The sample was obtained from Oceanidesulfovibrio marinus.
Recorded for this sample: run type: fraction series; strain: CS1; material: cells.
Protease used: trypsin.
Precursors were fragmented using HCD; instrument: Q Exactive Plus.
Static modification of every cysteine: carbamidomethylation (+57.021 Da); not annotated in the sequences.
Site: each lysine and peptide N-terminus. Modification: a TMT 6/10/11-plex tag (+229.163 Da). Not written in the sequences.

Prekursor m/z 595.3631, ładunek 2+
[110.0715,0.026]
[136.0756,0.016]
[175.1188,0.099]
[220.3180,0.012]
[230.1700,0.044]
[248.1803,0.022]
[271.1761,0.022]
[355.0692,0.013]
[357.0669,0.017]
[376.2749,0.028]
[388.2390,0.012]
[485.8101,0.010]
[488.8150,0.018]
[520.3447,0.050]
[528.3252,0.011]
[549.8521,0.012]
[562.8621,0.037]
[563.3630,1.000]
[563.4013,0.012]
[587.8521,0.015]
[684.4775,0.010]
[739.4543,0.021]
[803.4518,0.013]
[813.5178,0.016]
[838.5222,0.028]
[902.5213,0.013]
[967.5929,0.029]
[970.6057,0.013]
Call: M(+15.99)ELLAVIR
How sure: highly likely, 90%
Mods: oxidation on M1
Elemental formula: C50[13C]4H97N12[15N]O14S
Precursor error: +1.1 ppm
Intensity explained: 78%
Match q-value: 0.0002
Source protein: Ribonuclease H (rnhA, A0A6M4XMU4)
Protein's organism: Oceanidesulfovibrio marinus
Neutral mass: 1188.712 Da
Assigned peaks:
175.12: y1
230.17: tag ion
271.18: y2-NH3
563.36: precursor-CH4SO++
684.48: y6
739.45: b5-CH4SO
803.45: b5
813.52: y7
838.52: b6-CH4SO
902.52: b6